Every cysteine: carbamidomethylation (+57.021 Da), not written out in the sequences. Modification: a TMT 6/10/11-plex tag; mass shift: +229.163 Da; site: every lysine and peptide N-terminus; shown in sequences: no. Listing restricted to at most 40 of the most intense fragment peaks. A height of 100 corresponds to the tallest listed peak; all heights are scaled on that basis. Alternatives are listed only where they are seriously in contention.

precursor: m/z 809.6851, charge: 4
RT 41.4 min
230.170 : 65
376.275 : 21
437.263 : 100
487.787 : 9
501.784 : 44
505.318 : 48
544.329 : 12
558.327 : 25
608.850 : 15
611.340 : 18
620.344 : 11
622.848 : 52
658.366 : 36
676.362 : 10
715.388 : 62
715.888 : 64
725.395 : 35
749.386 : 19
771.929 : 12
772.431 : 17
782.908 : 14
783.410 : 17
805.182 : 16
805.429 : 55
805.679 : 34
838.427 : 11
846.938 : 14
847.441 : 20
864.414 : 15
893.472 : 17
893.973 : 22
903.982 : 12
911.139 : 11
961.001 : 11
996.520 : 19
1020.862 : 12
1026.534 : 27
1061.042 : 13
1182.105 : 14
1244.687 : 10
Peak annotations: 376.275 -> y1; 505.318 -> y2; 620.344 -> y3; 749.386 -> y4; 864.414 -> y5; 611.340 -> y6(2+); 725.395 -> y8(2+); 782.908 -> y9(2+); 846.938 -> y10(2+); 437.263 -> b4(2+); 501.784 -> b5(2+); 558.327 -> b6(2+); 1244.687 -> b7; 622.848 -> b7(2+); 658.366 -> b8(2+); 715.388 -> b9(2+); 771.929 -> b10(2+); 893.472 -> b12(2+); 838.427 -> y10-NH3(2+); 805.182 -> precursor-NH3(4+); 230.170 -> whole tag; 715.888 -> b9(2+) 13C; 772.431 -> b10(2+) 13C; 783.410 -> y9(2+) 13C; 805.429 -> precursor-NH3(4+) 13C; 805.679 -> precursor-NH3(4+) 13C2; 847.441 -> y10(2+) 13C; 893.973 -> b12(2+) 13C
Rank 1: GKNDELEANIQDVEKDEDEK as its M+1 isotope (90%)
Elemental formula: C126[13C]16H232N30[15N]4O50
Theoretical neutral mass: 3233.7075 Da
Backbone bonds with an ion: 15 of 19
Neutral mass: 3234.711 Da (M+1 peak)

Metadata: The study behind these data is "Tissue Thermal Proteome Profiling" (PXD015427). Sample from Rattus norvegicus. enzyme=trypsin. Mass spectrometer: Q Exactive. Fragmentation method: HCD.